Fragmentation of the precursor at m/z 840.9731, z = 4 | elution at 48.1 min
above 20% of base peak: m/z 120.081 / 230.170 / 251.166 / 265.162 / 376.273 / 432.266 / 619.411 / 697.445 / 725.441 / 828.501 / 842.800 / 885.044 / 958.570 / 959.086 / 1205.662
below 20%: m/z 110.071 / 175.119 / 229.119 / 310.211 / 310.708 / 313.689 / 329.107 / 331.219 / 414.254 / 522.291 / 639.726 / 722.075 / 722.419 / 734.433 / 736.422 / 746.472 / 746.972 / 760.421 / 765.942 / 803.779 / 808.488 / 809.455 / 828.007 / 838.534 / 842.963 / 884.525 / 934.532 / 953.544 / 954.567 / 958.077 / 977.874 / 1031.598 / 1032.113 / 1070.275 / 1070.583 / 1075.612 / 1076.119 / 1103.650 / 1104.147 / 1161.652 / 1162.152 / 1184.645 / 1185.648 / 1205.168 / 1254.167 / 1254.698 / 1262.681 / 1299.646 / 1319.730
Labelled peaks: y(1) at 175.119, y(3) at 619.411, y(3)(2+) at 310.211, y(4) at 734.433, y(9)(2+) at 746.472, y(10)(2+) at 828.007, y(11)(2+) at 884.525, y(12)(2+) at 958.077, y(13)(2+) at 1031.598, y(15)(2+) at 1103.650, b(1) at 331.219, b(2) at 432.266, b(5) at 725.441, b(6) at 838.534, b(7) at 953.544, b(11) at 1299.646, b(2)-18 at 414.254, b(18)-18(2+) at 1205.168, b(18)-17(2+) at 1205.662, a(5) at 697.445, int PPVLD at 522.291, imm(F) at 120.081, intact tag at 230.170, y(9)(2+)+i at 746.972, y(15)(2+)+i at 1104.147
Best match: [TMT6plex]-TTPPVLDSDGSFFLYSK[TMT6plex]LTVDK[TMT6plex]SR
Match confidence: 0.99
Precursor mass error: +1.4 ppm
Intensity explained: 46%
Backbone bonds with an ion: 14 of 23
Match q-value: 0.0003

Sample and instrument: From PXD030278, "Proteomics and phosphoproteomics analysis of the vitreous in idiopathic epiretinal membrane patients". The material is from Homo sapiens. Digested with trypsin. Recorded with HCD fragmentation (instrument: Orbitrap Exploris 480).